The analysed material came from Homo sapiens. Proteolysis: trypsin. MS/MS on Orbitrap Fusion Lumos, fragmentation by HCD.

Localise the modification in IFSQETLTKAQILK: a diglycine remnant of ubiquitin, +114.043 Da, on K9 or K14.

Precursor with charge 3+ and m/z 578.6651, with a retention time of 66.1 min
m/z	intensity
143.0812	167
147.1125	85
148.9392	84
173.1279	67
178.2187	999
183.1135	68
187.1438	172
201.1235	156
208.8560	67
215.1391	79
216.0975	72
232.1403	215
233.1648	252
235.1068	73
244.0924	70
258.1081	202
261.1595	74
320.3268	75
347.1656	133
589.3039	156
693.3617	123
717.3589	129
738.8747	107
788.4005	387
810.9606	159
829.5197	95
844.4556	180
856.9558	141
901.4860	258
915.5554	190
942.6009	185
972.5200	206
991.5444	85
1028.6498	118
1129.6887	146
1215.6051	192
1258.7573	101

The site turns out to be K9: IFSQETLTK[+114.0429]AQILK. K9 fits y1 at 147.1125 and y3^2 at 187.1438; the alternative, K14, fails to.

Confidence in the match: secure, 98%
Fragment matches: [(147.1125, "y1"), (187.1438, "y3^2"), (233.1648, "a2"), (261.1595, "b2"), (810.9606, "y13^2"), (915.5554, "y7"), (1028.6498, "y8"), (1129.6887, "y9"), (1258.7573, "y10")]